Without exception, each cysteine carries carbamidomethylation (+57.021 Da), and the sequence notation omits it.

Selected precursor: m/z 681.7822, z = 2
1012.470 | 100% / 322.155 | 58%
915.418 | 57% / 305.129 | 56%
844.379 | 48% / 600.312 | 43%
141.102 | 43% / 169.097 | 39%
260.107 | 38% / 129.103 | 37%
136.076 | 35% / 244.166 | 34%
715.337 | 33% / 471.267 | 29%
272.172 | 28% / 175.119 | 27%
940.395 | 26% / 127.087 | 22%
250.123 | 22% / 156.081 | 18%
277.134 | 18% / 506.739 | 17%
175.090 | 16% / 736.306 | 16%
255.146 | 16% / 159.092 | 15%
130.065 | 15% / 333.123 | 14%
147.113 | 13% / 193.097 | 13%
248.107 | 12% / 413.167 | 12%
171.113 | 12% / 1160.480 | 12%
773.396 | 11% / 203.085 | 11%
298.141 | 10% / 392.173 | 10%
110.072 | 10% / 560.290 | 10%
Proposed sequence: AMGYGFTNEGCR, high
Mods: only the fixed ones
Calculated monoisotopic mass: 1361.5493 Da
Precursor mass error: +0.4 ppm
Explained intensity: 18%
Bond coverage: 6 of 11
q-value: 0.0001
Source protein: Myb-like domain-containing protein (NCU16541, V5IND8)
Ions assigned: 175.119: y1, 392.173: y3, 736.306: y6, 940.395: y8, 1160.480: y10, 203.085: b2, 260.107: b3, 175.090: a2, 136.076: Y immonium

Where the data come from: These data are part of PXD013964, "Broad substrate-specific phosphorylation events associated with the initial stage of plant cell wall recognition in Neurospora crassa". Material from Neurospora crassa was analysed. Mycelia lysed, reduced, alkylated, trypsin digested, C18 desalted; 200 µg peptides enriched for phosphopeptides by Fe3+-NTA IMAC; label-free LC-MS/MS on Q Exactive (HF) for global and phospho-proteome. Sample details: strain: FGSC 2489; genotype: wild type; medium: Vogel's salts, pre-grown on 2% sucrose; treatment: D-galacturonic acid + L-rhamnose; dose: 1 mM each; time: 2 minute. The protease used was trypsin.